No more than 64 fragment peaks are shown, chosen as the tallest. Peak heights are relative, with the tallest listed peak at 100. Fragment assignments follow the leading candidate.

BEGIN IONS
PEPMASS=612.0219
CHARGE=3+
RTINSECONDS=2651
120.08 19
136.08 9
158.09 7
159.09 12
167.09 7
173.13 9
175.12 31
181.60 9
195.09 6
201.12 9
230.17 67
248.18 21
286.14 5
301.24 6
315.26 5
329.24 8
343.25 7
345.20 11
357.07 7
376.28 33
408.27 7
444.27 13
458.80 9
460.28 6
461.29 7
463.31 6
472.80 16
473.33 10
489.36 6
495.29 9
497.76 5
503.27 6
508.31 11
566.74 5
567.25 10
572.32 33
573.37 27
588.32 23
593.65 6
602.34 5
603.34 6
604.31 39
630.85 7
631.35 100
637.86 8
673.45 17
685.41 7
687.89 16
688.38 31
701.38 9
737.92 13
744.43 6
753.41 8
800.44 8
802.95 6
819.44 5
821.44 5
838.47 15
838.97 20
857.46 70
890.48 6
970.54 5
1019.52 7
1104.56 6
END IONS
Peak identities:
  158.09 y1-17
  175.12 y1
  230.17 intact tag
  301.24 a1
  329.24 b1
  408.27 b3^2
  460.28 y4
  472.80 b4^2
  508.31 b5^2
  573.37 y5
  631.35 b7^2
  687.89 b8^2
  744.43 b9^2
  753.41 y11^2
  819.44 y7
  890.48 y8
  1019.52 y9
Rank 1: (tmt)-VK(tmt)EEAMDILTAR
How sure: very high
Modifications: a TMT 6/10/11-plex tag on the N-terminus and a TMT 6/10/11-plex tag on K2
Theoretical neutral mass: 1833.0436 Da
Intensity explained: 36%
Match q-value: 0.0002
Protein match: SPATS2-like protein (Spats2l, Q5U2T3)
Precursor neutral mass: 1833.044 Da
Order not shown by the fragments: K2-E3, M6-D7, T10-A11

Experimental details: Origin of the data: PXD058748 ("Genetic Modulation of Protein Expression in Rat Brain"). The sample analysed here came from Rattus norvegicus. The peptides come from proteins digested with trypsin. The instrument in this experiment was Orbitrap Fusion; ions were fragmented by HCD.